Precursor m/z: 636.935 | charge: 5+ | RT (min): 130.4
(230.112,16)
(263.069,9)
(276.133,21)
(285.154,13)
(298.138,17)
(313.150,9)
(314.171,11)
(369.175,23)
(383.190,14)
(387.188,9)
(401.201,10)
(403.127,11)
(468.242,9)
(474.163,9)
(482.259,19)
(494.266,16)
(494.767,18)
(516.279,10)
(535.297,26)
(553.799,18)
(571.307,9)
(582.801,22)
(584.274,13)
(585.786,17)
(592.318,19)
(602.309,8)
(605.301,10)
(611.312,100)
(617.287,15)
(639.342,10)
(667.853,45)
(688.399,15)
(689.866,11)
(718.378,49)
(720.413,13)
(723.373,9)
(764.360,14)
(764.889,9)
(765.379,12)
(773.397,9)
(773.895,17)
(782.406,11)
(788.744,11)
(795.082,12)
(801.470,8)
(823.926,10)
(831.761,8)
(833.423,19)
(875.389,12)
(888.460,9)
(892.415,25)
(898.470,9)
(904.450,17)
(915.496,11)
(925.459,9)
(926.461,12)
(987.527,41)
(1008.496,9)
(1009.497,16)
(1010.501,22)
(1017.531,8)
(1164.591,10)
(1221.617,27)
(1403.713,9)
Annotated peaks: 535.297 [y(5)+]; 1221.617 [y(11)+]; 611.312 [y(11)++]; 667.853 [y(12)++]; 718.378 [y(13)++]; 782.406 [y(14)++]; 987.527 [y(18)++]; 314.171 [b(3)+]; 401.201 [b(4)+]; 571.307 [b(6)+]; 1403.713 [b(14)+]; 602.309 [y(11)-H2O++]; 773.397 [y(14)-H2O++]; 773.895 [y(14)-NH3++]; 823.926 [y(15)-H2O++]; 383.190 [b(4)-H2O+]; 482.259 [b(5)-H2O+]; 230.112 [int TQ]; 285.154 [int ING]; 387.188 [int ESVA]; 605.301 [int PSHSPV]
Sequences that fit:
#1 AIESVAVEPSHSPVITQTINGETVK(cm)PGPHK (35%)
Observed mass: 3179.639 Da

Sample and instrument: Protein cleavage by trypsin. Setup: Q Exactive, HCD.